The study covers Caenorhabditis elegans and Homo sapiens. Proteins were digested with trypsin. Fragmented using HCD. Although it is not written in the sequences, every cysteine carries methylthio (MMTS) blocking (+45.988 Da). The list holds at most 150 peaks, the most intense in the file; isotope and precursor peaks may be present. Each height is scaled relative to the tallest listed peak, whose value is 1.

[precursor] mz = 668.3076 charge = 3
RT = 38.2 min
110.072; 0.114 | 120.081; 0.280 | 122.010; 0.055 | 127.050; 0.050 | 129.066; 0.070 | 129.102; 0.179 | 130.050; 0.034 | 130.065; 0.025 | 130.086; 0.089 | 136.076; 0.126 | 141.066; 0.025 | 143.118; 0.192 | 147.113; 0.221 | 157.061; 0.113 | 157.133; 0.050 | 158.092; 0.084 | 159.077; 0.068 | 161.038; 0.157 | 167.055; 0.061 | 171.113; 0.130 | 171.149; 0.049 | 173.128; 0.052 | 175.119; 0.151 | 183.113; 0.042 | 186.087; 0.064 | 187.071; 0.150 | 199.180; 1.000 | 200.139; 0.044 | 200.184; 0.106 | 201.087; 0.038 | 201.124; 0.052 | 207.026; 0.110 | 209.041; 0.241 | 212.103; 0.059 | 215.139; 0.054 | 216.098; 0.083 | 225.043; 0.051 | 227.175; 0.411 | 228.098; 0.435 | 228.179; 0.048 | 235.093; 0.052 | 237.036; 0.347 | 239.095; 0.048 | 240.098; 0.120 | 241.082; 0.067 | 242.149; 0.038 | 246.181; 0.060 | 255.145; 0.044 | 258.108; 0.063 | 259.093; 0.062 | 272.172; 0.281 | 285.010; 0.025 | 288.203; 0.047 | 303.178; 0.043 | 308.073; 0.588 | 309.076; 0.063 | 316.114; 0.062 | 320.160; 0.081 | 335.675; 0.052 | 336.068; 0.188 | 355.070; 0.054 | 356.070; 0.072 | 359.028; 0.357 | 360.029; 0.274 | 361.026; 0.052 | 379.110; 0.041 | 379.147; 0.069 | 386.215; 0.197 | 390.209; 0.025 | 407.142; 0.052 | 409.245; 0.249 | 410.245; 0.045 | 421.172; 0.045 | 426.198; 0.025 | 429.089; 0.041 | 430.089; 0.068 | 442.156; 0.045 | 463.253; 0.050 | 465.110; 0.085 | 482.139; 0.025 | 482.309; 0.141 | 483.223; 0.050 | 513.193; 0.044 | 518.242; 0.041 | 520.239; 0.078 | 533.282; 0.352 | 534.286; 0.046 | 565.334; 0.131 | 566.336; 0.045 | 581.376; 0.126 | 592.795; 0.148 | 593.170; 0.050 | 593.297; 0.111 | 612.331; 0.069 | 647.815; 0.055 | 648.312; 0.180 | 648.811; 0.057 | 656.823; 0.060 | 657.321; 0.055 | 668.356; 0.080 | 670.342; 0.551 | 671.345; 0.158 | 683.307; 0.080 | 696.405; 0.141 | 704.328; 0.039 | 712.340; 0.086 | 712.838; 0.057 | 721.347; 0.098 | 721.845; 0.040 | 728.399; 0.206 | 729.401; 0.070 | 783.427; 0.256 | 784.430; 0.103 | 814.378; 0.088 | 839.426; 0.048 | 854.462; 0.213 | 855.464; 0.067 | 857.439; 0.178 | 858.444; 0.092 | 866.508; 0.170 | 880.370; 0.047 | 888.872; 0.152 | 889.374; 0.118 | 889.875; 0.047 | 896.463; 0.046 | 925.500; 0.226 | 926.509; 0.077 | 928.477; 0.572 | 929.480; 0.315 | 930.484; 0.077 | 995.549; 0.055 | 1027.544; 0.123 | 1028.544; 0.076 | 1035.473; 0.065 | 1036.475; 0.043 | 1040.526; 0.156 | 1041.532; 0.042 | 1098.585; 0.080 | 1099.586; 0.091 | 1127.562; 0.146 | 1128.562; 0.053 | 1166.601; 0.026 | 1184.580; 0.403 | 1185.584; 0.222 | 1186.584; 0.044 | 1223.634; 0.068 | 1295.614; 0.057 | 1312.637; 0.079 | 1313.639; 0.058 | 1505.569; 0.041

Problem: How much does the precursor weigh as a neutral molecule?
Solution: A neutral mass of 2001.901 Da follows from (m/z − 1.00728) × 3.

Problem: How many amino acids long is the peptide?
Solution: Number of residues: 18.

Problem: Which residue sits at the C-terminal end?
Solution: Arginine (R)

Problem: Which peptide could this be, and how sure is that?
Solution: LLCGEEQGSDAALHFNPR
Estimated probability: 0.99

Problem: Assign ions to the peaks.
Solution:
  110.072 immonium H
  120.081 immonium F
  158.092 y1-NH3
  159.077 internal GE-CO
  175.119 y1
  186.087 internal QG
  187.071 internal GE
  199.180 a2
  200.184 a2 isotope
  207.026 internal CG
  212.103 internal NP
  227.175 b2
  228.179 b2 isotope
  240.098 internal EQ-H2O
  241.082 internal EE-H2O
  255.145 y2-NH3
  258.108 internal EQ
  259.093 internal EE
  272.172 y2
  316.114 internal GEE
  335.675 y5^2
  336.068 internal CGE
  386.215 y3
  463.253 y8^2
  465.110 internal CGEE
  533.282 y4
  534.286 y4 isotope
  592.795 y11^2
  593.297 y11^2 isotope
  647.815 y12-H2O^2
  648.312 y12-NH3^2
  648.811 y12-NH3^2 isotope
  656.823 y12^2
  657.321 y12^2 isotope
  670.342 y5
  671.345 y5 isotope
  712.340 y13-H2O^2
  712.838 y13-H2O^2 isotope
  721.347 y13^2
  721.845 y13^2 isotope
  783.427 y6
  784.430 y6 isotope
  814.378 y15^2
  854.462 y7
  855.464 y7 isotope
  880.370 y16-NH3^2
  888.872 y16^2
  889.374 y16^2 isotope
  889.875 y16^2 2nd isotope
  925.500 y8
  926.509 y8 isotope
  1040.526 y9
  1041.532 y9 isotope
  1127.562 y10
  1128.562 y10 isotope
  1184.580 y11
  1185.584 y11 isotope
  1186.584 y11 2nd isotope
  1295.614 y12-NH3
  1312.637 y12
  1313.639 y12 isotope

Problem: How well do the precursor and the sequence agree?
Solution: Using the theoretical m/z of 668.3085, one obtains an error of -1.4 ppm.

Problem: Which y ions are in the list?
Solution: y1, y2, y3, y4, y5, y6, y7, y8, y9, y10, y11, y12, y13, y15 and y16.